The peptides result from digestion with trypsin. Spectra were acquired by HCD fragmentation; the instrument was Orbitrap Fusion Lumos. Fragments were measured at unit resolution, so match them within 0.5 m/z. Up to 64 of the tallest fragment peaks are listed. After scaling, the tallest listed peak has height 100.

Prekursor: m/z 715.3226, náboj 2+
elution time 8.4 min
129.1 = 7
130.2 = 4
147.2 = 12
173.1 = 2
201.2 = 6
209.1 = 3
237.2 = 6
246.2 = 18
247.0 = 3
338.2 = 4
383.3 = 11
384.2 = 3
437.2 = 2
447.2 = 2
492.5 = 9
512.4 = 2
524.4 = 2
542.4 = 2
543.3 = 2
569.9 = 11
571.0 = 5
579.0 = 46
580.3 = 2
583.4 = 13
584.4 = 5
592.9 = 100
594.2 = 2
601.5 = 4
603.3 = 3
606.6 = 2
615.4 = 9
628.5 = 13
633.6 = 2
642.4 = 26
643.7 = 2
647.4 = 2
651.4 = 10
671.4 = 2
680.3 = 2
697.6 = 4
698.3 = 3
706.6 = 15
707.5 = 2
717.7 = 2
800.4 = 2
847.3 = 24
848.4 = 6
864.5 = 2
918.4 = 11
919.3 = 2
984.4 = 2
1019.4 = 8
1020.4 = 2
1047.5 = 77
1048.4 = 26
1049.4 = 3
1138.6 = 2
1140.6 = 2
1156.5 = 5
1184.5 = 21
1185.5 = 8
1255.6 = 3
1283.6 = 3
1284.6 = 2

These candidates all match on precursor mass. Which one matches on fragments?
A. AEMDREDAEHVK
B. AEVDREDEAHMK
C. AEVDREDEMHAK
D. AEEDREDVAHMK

The answer is A. Tally of matched b and y ions: 20 for A, 7 for B, 8 for C and 7 for D.

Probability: 0.99
Peak identities:
mz,ion
129.1,y(1)-H2O
147.2,y(1)
173.1,a(2)
201.2,b(2)
246.2,y(2)
383.3,y(3)
384.2,y(3) iso1
447.2,b(4)
492.5,y(8)++
512.4,y(4)
583.4,y(5)
584.4,y(5) iso1
592.9,b(10)++
603.3,b(5)
615.4,y(10)++
642.4,b(11)++
698.3,y(6)
706.6,precursor-H2O++
847.3,b(7)
848.4,b(7) iso1
918.4,b(8)
919.3,b(8) iso1
1019.4,a(9)
1047.5,b(9)
1048.4,b(9) iso1
1156.5,a(10)
1184.5,b(10)
1185.5,b(10) iso1
1255.6,a(11)
1283.6,b(11)
1284.6,b(11) iso1